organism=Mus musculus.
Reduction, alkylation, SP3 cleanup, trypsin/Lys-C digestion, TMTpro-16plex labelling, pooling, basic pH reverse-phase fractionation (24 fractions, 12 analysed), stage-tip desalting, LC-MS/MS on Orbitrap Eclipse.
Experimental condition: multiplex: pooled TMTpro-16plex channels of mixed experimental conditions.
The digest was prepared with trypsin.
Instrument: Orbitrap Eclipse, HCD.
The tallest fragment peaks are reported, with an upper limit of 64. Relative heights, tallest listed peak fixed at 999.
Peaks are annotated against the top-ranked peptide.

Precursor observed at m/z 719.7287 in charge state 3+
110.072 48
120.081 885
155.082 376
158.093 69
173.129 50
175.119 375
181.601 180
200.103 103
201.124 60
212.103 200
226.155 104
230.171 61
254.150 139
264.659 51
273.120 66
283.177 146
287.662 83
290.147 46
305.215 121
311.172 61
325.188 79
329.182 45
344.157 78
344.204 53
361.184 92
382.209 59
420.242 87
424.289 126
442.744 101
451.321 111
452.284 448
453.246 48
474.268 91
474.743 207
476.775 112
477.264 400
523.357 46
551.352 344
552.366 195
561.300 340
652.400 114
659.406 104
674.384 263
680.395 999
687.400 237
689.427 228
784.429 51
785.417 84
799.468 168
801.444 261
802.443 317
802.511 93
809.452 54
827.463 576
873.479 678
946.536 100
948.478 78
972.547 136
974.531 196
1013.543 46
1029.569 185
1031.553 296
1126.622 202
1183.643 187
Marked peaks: 175.119 [y1], 290.147 [y2], 361.184 [y3], 474.268 [y4], 561.300 [y5], 674.384 [y6], 802.443 [y7], 873.479 [y8], 972.547 [y9], 1029.569 [y10], 1126.622 [y11], 1183.643 [y12], 452.284 [b1], 551.352 [b2], 680.395 [b3], 827.463 [b4], 974.531 [b5], 1031.553 [b6], 158.093 [y1-17], 273.120 [y2-17], 344.157 [y3-17], 329.182 [y6-17(2+)], 784.429 [y7-18], 785.417 [y7-17], 809.452 [b4-18], 1013.543 [b6-18], 424.289 [a1], 523.357 [a2], 652.400 [a3], 799.468 [a4], 946.536 [a5], 155.082 [int(GP)], 173.129 [int(LS-28)], 200.103 [int(AQ)], 201.124 [int(LS)], 212.103 [int(GPG)], 254.150 [int(PGV)], 311.172 [int(GPGV)], 325.188 [int(PGVA)], 453.246 [int(PGVAQ)], 120.081 [F immonium], 305.215 [tag ion]
First choice: (+304.21)-FVEFFGPGVAQLSIADR (almost certain)
Calculated mass: 2156.1591 Da | Mass error: +2.4 ppm | Cleavages seen: 16 of 16 | From protein: Cytoplasmic aconitate hydratase (Aco1, P28271) | Stretches of unproven order: none
Probable second peptide in the scan: (+304.21)-DGPLNM(+15.99)ILDDGGDLTNLIHTK(+304.21) (4+, m/z 719.89): 451.321 [y1], 477.264 [b2], 552.366 [y2], 687.400 [b4], 689.427 [y3], 801.444 [b5], 802.511 [y4], 948.478 [b6]